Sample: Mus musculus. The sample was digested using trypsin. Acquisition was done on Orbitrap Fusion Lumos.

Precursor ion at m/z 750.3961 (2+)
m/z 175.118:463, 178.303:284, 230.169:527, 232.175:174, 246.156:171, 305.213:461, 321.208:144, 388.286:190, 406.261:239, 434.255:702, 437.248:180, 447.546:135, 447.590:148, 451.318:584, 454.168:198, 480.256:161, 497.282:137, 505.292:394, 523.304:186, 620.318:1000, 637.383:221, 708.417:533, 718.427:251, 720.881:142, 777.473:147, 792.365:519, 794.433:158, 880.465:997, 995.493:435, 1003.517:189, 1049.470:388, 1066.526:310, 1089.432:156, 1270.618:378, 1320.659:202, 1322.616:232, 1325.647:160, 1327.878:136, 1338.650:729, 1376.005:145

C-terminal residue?
The residue is lysine (K).

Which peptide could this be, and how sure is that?
[+304.2071]-EAN[+0.9840]GDAGEK[+304.2071] (high, 99%)

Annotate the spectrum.
y_1 451.32
y_3 637.38
y_4 708.42
y_6 880.47
y_7 995.49
y_8 1066.53
b_1 434.26
b_2 505.29
b_3 620.32
b_5 792.37
b_8 1049.47
a_1 406.26
cleaved tag 305.21

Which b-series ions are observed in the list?
b1, b2, b3, b5 and b8.